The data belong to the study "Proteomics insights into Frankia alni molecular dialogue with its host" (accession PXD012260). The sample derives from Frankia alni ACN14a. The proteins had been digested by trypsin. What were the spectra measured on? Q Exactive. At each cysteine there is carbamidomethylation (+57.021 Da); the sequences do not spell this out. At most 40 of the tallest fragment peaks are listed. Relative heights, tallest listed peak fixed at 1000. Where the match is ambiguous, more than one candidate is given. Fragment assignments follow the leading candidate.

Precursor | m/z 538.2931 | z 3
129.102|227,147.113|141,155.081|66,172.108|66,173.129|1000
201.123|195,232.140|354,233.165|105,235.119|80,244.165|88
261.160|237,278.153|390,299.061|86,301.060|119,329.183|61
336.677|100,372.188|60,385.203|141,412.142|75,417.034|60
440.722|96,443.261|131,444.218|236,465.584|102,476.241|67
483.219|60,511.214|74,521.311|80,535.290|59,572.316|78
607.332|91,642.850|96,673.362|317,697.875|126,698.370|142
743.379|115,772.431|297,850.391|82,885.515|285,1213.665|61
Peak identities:
232.14 → y2 +GR
444.22 → y4 +PD
572.32 → y5 +K
673.36 → y6 +T
772.43 → y7 +V
885.52 → y8 +I
443.26 → y8²⁺
521.31 → y10²⁺ +GV
1213.67 → y12 +GD
607.33 → y12²⁺
642.85 → y13²⁺ +A
201.12 → b2 +TV
329.18 → b3 +Q
697.88 → y14-H2O²⁺
698.37 → y14-NH3²⁺
173.13 → a2
Assignment: TVQAGDGVIVTKPDGR
Reliability: 99%
Modifications: none | Error: -0.3 ppm | Intensity explained: 57% | Bond coverage: 10 of 15 | Source protein: Possible iron-chelator utilization protein (FRAAL5597, Q0RE81) | Order not fixed by the main ion series: T1-V2, G5-D6, G7-V8, P13-D14, G15-R16